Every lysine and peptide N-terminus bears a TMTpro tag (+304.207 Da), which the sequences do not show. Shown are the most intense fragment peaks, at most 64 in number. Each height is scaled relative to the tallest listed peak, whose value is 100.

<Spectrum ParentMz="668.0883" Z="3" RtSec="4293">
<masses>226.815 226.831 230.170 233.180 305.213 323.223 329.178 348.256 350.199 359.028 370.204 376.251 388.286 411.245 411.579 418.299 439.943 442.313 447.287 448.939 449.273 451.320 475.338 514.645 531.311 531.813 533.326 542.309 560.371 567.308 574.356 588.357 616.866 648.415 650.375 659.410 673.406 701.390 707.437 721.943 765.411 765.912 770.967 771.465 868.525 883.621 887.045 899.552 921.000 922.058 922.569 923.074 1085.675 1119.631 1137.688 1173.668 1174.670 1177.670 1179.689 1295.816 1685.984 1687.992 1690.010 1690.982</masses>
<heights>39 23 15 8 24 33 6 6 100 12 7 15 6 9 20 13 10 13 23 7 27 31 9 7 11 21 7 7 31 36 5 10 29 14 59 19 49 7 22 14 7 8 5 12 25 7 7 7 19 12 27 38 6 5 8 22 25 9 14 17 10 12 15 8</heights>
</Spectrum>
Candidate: AAIFPLSDKK - near certain, 99%
Mods: only the fixed ones | Chemical formula: C75[13C]21H159N15[15N]6O23 | Mass error: -0.7 ppm | From protein: Cell division protein FtsK (ftsK, Q6MRN4) | Position in protein: 216-225 | Taxon: Bdellovibrio bacteriovorus | Observed mass: 2001.243 Da | Residues the ladder does not order: P5-L6, S7-D8
Ions assigned: {"whole tag": 305.213, "a1": 348.256, "b1": 376.251, "y2²⁺": 442.313, "b2": 447.287, "y1": 451.320, "b3": 560.371, "y6²⁺": 648.415, "b4": 707.437, "y7²⁺": 721.943, "y2": 883.621, "y4": 1085.675, "b8": 1119.631, "y6": 1295.816}

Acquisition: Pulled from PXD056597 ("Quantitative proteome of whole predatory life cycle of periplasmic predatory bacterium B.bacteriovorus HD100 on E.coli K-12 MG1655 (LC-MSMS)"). The sample was sourced from Bdellovibrio bacteriovorus HD100. Sample details: strain: HD100 and K-12 MG1655; material: cell pellet; genotype: wild type; medium: Ca/HEPES buffer. Protein digestion was performed with trypsin. Acquisition instrument: Orbitrap Fusion Lumos.